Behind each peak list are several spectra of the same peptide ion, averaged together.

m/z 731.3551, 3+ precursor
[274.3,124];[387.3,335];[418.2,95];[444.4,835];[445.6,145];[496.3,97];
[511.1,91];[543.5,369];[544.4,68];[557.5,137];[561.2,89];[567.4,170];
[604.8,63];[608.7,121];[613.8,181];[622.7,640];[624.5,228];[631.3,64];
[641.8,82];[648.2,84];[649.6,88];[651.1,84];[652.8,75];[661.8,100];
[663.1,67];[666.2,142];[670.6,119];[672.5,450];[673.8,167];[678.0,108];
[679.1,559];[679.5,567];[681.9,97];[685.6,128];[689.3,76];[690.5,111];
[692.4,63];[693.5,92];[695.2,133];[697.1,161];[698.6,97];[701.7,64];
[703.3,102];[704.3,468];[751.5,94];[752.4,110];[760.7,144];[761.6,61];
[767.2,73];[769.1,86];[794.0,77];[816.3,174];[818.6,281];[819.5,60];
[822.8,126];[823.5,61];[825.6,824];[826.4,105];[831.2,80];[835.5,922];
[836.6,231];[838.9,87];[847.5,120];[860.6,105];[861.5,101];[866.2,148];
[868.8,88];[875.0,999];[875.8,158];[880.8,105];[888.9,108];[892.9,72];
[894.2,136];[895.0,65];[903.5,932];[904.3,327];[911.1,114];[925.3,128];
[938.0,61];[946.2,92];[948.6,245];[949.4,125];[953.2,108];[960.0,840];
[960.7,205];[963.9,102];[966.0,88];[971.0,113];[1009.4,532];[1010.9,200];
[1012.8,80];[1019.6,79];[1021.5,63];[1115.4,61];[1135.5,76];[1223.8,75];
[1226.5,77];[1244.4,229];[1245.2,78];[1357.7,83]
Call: EDQFHTEEDIIYEVGLVR
ID confidence: secure, 99%
Not ruled out: nothing close
Formula: C97H146N24O34 | Species: Schizosaccharomyces pombe | Residues the ladder does not order: E1-I10
Matched peaks: 274.3 [y(2)]; 387.3 [y(3)]; 444.4 [y(4)]; 543.5 [y(5)]; 672.5 [y(6)]; 835.5 [y(7)]; 948.6 [y(8)]; 1244.4 [b(10)]; 622.7 [b(10)++]; 1357.7 [b(11)]; 679.5 [b(11)++]; 825.6 [b(13)++]; 875.0 [b(14)++]; 903.5 [b(15)++]; 960.0 [b(16)++]; 1009.4 [b(17)++]; 1226.5 [b(10)-H2O]; 544.4 [y(5) M+1]; 836.6 [y(7) M+1]; 949.4 [y(8) M+1]

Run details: The biological material was derived from Schizosaccharomyces pombe. Acquired with CID fragmentation. Fragment m/z values are accurate only to about 0.5.